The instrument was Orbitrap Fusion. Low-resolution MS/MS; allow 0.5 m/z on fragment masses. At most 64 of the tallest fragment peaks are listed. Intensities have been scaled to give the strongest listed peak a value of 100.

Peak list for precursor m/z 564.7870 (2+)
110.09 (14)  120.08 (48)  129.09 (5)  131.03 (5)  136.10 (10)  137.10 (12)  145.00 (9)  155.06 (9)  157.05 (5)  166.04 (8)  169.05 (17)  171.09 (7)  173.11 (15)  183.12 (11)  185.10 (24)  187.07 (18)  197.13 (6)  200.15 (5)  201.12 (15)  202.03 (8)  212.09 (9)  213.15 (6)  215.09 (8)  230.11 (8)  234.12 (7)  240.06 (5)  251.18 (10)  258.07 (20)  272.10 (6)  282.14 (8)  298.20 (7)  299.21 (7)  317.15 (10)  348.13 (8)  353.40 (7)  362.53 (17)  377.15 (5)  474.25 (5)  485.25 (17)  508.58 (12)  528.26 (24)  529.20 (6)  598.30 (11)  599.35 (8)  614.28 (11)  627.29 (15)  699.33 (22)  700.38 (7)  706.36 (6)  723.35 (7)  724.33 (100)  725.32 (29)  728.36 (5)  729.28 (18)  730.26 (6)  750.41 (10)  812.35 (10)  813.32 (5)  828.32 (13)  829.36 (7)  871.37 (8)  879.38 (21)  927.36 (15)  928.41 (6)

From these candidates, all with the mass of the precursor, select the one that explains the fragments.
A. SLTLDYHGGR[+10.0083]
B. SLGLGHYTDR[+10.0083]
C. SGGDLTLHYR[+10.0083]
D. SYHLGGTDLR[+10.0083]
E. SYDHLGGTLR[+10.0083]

C; SGGDLTLHYR[+10.0083]. b and y ions that find a matching peak: 5 for A, 7 for B, 10 for C, 3 for D and 4 for E.

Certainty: high
Peak assignments: 185.10 -> y1 +R[+10.0083], 348.13 -> y2 +Y, 485.25 -> y3 +H, 598.30 -> y4 +L, 699.33 -> y5 +T, 812.35 -> y6 +L, 927.36 -> y7 +D, 145.00 -> b2 +SG, 202.03 -> b3 +G, 317.15 -> b4 +D, 299.21 -> b4-H2O, 110.09 -> imm(H), 136.10 -> imm(Y), 700.38 -> y5 M+1, 813.32 -> y6 M+1, 928.41 -> y7 M+1